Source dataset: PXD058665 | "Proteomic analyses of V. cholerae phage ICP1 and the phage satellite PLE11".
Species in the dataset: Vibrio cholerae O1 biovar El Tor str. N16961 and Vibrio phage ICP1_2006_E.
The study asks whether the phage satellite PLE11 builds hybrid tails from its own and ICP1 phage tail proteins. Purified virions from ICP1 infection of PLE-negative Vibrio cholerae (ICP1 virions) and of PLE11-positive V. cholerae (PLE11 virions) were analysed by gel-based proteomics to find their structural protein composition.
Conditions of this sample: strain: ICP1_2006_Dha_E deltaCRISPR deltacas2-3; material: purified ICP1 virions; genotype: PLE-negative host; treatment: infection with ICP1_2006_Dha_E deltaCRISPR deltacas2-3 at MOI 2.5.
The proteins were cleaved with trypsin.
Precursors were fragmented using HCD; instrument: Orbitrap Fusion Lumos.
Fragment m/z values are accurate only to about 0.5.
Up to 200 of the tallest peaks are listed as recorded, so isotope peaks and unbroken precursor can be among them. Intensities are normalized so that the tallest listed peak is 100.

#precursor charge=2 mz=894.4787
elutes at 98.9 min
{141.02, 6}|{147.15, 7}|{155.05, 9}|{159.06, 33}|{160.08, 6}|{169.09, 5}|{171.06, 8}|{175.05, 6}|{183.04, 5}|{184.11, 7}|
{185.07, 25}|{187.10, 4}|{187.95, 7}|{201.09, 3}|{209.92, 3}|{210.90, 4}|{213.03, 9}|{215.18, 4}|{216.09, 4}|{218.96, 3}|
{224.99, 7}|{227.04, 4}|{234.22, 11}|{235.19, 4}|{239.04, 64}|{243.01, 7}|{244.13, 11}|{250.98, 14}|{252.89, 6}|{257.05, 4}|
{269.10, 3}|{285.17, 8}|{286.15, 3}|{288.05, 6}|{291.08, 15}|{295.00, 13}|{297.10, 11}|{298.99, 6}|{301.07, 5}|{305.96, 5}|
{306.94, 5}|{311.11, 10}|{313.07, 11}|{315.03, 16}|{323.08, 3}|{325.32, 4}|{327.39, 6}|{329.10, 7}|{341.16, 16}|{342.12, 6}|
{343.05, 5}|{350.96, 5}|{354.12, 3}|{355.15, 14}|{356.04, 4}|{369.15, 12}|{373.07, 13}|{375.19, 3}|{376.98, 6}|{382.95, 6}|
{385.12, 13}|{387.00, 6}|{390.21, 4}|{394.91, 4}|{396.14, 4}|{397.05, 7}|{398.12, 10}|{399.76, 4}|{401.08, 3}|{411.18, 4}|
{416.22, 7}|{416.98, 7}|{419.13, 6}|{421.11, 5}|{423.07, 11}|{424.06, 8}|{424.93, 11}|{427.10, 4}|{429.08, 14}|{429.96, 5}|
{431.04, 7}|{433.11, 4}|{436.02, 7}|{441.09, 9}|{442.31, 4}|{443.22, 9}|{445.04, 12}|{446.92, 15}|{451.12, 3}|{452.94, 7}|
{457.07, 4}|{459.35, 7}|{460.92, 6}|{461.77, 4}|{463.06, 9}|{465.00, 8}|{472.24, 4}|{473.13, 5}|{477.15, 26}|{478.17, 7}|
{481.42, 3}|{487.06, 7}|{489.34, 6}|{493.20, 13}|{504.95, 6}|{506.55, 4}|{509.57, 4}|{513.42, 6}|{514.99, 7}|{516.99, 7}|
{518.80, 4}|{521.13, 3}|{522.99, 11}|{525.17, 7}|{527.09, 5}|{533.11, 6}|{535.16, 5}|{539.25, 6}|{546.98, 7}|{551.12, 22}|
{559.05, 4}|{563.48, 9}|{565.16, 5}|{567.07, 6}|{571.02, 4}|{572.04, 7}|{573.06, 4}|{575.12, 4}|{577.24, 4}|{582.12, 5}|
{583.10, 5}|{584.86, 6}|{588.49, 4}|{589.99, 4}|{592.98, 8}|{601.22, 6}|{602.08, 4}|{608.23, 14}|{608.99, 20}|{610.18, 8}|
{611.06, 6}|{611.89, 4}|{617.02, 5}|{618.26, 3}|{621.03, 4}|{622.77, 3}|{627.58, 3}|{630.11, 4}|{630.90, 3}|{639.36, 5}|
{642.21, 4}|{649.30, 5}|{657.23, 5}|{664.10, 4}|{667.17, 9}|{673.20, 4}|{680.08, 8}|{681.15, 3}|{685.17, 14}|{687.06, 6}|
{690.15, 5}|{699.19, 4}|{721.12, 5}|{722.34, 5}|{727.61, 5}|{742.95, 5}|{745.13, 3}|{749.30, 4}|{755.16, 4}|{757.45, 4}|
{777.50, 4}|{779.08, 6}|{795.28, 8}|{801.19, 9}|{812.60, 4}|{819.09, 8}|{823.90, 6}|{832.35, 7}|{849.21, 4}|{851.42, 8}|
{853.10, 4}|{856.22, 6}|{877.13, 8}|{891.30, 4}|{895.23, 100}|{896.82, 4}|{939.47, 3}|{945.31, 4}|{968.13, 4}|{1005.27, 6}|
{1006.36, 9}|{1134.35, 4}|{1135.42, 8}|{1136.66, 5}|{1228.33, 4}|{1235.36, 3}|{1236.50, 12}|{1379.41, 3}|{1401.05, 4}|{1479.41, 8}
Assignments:
  147.15 y1 +K
  234.22 y2 +S
  291.08 y3 +G
  390.21 y4 +V
  477.15 y5 +S
  608.23 y6 +M
  213.03 b2 +VI
  939.47 b9
  216.09 y2-H2O
  535.16 b5-H2O
  185.07 a2
  525.17 a5
  159.06 immonium W
  478.17 y5 isotope
Suggested sequence: VIPGWTEGVQLMSVGSK (very strong)
Modified residues: none | Error: +7.9 ppm | Backbone bonds with an ion: 8 of 16 | Protein: Peptidyl-prolyl cis-trans isomerase (VC_0354, Q9KV04) | Location: 201-217 | Observed mass: 1786.943 Da